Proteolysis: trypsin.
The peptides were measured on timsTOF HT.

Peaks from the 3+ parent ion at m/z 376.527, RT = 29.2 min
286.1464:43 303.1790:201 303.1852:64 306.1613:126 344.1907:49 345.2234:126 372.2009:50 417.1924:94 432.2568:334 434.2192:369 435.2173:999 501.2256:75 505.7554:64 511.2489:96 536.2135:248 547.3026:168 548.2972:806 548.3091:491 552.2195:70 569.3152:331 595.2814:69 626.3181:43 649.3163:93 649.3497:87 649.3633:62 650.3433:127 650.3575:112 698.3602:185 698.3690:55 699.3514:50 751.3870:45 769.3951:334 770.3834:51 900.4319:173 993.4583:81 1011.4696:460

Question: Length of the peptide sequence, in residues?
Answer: Peptide length = 10 residues.

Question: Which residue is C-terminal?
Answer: It is arginine (R).

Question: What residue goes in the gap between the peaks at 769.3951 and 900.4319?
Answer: Peak-to-peak difference 131.0368; matches methionine (M), residue mass 131.0405.

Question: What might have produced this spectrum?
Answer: VQMAEHSGLR, probability 0.99

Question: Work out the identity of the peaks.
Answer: y3 at 345.2234, y4 at 432.2568, y5 at 569.3152, y6 at 698.3602, y7-H2O at 751.3870, y7 at 769.3951, y8 at 900.4319, y9-NH3 at 1011.4696

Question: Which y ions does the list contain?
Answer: y3, y4, y5, y6, y7 and y8.